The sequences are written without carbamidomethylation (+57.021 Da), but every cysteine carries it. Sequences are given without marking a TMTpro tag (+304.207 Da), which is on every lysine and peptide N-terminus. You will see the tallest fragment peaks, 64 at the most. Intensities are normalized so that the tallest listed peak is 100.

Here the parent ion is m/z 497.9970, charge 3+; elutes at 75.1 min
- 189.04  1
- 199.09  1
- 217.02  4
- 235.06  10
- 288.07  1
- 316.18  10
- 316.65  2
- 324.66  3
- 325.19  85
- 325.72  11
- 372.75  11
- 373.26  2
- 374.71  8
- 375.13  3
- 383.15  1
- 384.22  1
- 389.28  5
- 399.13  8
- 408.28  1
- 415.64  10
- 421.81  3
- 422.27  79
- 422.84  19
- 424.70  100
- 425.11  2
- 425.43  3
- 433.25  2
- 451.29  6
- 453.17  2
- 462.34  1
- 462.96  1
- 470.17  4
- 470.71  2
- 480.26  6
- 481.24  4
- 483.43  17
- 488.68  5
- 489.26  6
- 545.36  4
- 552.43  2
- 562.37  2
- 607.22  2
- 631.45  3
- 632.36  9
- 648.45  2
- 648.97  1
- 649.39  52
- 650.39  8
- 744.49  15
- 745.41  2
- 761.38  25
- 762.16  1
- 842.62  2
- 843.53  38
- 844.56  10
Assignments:
451.29,y1 +K
649.39,y3 +PT
325.19,y3++
374.71,y4++ +V
316.18,b4++
744.49,b5 +I
372.75,b5++
843.53,b6 +V
422.27,b6++
470.71,b7++ +P
632.36,y3-NH3
650.39,y3 iso1
745.41,b5 iso1
844.56,b6 iso1
Peptide: LGVGIVPTK
Confidence in the match: 65%
Lower-ranked matches: LGVGLVPTK - 30%
Leucine and isoleucine cannot be told apart here.
Measured neutral mass: 1490.969 Da

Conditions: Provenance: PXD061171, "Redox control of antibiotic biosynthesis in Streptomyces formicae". The sample was obtained from Streptomyces formicae. Recorded for this sample: material: whole-cell biomass; medium: SFM agar; time: 5 days growth. Digestion was done with trypsin. Precursors were fragmented using CID; instrument: Orbitrap Eclipse. Fragments were measured at unit resolution, so match them within 0.5 m/z.